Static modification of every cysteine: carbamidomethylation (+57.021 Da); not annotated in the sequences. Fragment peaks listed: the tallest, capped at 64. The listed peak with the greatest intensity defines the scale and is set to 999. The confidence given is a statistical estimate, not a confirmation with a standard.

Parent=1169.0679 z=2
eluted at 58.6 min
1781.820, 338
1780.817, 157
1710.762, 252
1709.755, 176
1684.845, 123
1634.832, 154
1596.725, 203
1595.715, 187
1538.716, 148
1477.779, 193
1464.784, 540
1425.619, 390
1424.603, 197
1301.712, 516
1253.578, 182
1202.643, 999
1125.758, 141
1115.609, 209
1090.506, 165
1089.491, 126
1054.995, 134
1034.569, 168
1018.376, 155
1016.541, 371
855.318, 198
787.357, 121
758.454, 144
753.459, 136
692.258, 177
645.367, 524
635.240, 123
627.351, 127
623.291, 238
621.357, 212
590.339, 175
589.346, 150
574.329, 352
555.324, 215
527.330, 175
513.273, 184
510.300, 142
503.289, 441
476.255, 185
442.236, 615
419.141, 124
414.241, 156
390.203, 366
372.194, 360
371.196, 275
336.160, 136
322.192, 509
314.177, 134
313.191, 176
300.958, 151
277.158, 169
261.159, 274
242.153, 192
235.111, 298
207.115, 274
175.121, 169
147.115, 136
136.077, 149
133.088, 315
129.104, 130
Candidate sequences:
1. SFTSDDGYYVSVEEIAAIENK (prob. 0.90)
Mods: none | Elemental formula: C103H153N23O39 | Calculated mass: 2336.0696 Da | Intensity explained: 44% | Cleavages seen: 14 of 20 | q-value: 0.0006 | Source protein: Quinol oxidase subunit 1 (qoxB, A0A2X0QZM3) | Protein positions: 630-650 | Taxon: Brochothrix thermosphacta | Order not fixed by the main ion series: S1-F2, S4-Y8
Matched peaks:
147.115  y1
261.159  y2
390.203  y3
503.289  y4
574.329  y5
645.367  y6
758.454  y7
1016.541  y9
1115.609  y10
1202.643  y11
1301.712  y12
1464.784  y13
235.111  b2
336.160  b3
129.104  y1-H2O
372.194  y3-H2O
627.351  y6-H2O
635.240  b6-H2O
692.258  b7-H2O
207.115  a2
314.177  internal EIA
136.077  immonium Y

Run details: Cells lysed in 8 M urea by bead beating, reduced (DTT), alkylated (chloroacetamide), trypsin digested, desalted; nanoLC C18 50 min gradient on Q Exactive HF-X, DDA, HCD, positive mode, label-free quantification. Sample details: material: bacterial cells; medium: meat simulation medium; time: exponential growth phase. Protease for the digest: trypsin. The peptide ions were fragmented by HCD; the mass spectrometer was Q Exactive HF-X.